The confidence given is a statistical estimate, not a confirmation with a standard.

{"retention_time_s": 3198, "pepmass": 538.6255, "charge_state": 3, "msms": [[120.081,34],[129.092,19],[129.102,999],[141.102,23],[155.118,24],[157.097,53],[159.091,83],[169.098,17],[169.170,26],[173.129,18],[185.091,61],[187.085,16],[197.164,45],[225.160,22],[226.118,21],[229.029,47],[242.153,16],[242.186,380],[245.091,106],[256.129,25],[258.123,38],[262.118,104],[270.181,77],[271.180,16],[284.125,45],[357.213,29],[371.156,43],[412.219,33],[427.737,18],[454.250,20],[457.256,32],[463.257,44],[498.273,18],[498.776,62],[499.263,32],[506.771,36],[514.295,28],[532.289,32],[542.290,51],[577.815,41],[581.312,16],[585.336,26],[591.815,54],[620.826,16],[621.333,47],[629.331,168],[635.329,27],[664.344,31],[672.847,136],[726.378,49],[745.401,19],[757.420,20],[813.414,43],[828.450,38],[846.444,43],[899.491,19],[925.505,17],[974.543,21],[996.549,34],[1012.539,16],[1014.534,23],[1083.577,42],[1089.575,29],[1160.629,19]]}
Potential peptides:
1. (cam)-VLSPADKTNVKAAWG [probable, 90%]
Chemical formula: C72H116N20O22
Monoisotopic mass: 1612.8573 Da
Mass error: -1.6 ppm
Matched intensity: 68%
Bonds covered: 9 of 14
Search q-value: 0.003
Residues the ladder does not order: P4-A5, N9-V10, K11-A13, W14-G15
Peaks accounted for: 129.102 -> a1, 141.102 -> int. PA-CO, 157.097 -> b1, 159.091 -> imm(W), 169.098 -> int. PA, 185.091 -> int. SP, 242.186 -> a2, 256.129 -> int. SPA, 258.123 -> int. AW, 262.118 -> y2, 270.181 -> b2, 284.125 -> int. PAD, 357.213 -> b3, 371.156 -> int. SPAD, 412.219 -> int. PADK, 457.256 -> int. KAAW, 532.289 -> y5, 620.826 -> y12-NH3++, 629.331 -> y12++, 664.344 -> y13-NH3++, 672.847 -> y13++, 745.401 -> y7, 828.450 -> y8-H2O, 846.444 -> y8, 974.543 -> y9, 1089.575 -> y10

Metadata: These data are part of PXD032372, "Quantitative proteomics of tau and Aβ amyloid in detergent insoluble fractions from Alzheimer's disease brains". Source species: Homo sapiens. Sample details: material: frontal cortex; clinical group: Alzheimer's disease. Protease for the digest: Lys-N. Instrument: Orbitrap Eclipse, HCD.